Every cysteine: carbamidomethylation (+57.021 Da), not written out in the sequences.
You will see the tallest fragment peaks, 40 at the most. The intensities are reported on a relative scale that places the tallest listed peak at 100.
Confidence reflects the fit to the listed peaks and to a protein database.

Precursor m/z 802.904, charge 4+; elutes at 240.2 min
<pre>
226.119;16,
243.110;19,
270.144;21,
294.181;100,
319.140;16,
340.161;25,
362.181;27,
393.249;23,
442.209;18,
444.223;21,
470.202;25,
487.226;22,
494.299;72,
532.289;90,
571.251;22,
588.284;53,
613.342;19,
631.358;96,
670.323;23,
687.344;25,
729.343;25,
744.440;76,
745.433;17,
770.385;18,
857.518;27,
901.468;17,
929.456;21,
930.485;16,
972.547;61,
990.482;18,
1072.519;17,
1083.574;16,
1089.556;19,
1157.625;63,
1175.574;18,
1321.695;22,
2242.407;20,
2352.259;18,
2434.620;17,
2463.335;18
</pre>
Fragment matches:
mz,ion
294.181,y2
393.249,y3
494.299,y4
631.358,y5
744.440,y6
857.518,y7
972.547,y8
1157.625,y10
1089.556,y19++
270.144,b3
588.284,b6
687.344,b7
901.468,b9
613.342,y5-H2O
1083.574,y9-NH3
571.251,b6-NH3
670.323,b7-NH3
770.385,b8-H2O
226.119,PAG internal
243.110,AGN internal
319.140,GNF internal
340.161,PAGN internal
487.226,PAGNF internal
Candidate peptides:
- TPAGNFVTLEEGKGDLEEYGQDLLHTVFK picked at isotope +1: 0.90
Modified residues: none
Calculated mass: 3206.5772 Da
Share of listed intensity explained: 67%
Backbone bonds with an ion: 13 of 28
From protein: Nicotinamide phosphoribosyltransferase (NAMPT, P43490)
Position in protein: 435-463
Taxon: Homo sapiens
Measured neutral mass: 3207.587 Da (M+1 peak)
Residues the ladder does not order: T1-A3, G4-F6, T8-L9, E11-Y19, G20-Q21, F28-K29

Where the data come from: The sample analysed here came from Homo sapiens. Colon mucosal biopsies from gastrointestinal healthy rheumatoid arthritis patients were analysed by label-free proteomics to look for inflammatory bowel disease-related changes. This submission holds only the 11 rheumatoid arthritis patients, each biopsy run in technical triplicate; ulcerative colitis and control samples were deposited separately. Experimental condition: material: colon mucosa biopsy; clinical group: rheumatoid arthritis, gastrointestinal healthy; method: label-free LC-MS/MS, Q Exactive Plus, positive DDA. The protease here was trypsin. MS/MS fragmentation: HCD.